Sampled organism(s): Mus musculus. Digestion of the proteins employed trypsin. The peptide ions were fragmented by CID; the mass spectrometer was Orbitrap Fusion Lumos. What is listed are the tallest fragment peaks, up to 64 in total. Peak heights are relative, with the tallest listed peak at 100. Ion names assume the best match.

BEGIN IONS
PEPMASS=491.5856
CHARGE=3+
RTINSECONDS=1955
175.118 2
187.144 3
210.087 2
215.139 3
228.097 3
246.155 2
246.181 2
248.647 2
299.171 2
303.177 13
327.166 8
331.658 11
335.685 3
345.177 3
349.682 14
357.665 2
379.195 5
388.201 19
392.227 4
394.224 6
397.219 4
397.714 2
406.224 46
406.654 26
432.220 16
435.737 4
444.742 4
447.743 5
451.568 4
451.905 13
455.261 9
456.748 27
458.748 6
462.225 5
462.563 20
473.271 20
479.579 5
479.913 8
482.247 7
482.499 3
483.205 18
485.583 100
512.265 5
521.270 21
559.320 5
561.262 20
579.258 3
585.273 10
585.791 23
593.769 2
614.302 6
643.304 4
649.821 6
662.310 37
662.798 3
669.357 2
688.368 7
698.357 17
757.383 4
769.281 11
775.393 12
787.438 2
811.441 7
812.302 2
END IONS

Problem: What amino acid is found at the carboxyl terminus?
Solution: It is arginine (R).

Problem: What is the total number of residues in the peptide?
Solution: The peptide has 14 residues.

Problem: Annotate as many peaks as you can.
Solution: 175.118 = y1 | 246.155 = y2 | 303.177 = y3 | 432.220 = y4 | 561.262 = y5 | 662.310 = y6 | 331.658 = y6++ | 775.393 = y7 | 388.201 = y7++ | 444.742 = y8++ | 585.273 = b6 | 698.357 = b7 | 349.682 = b7++ | 811.441 = b8 | 406.224 = b8++ | 456.748 = b9++ | 521.270 = b10++ | 585.791 = b11++ | 614.302 = b12++ | 649.821 = b13++ | 757.383 = y7-H2O | 379.195 = y7-H2O++ | 435.737 = y8-H2O++ | 397.219 = b8-H2O++ | 397.714 = b8-NH3++ | 447.743 = b9-H2O++ | 512.265 = b10-H2O++ | 485.583 = precursor-H2O+++ | 187.144 = internal-LT-CO | 215.139 = internal-LT

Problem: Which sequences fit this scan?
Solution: GRQDGAILTEEGAR
Match probability: 0.99

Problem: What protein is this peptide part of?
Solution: Erythroid differentiation regulator (edr, Q811B0), residues 183 to 196; number of other genes with the same peptide: 2.

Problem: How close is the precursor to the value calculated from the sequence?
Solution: theoretical_mz=491.5866; error=-2.0 ppm.

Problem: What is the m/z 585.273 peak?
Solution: The peak at m/z 585.273 belongs to b6, i.e. the first 6 residues (GRQDGA), charge 1+.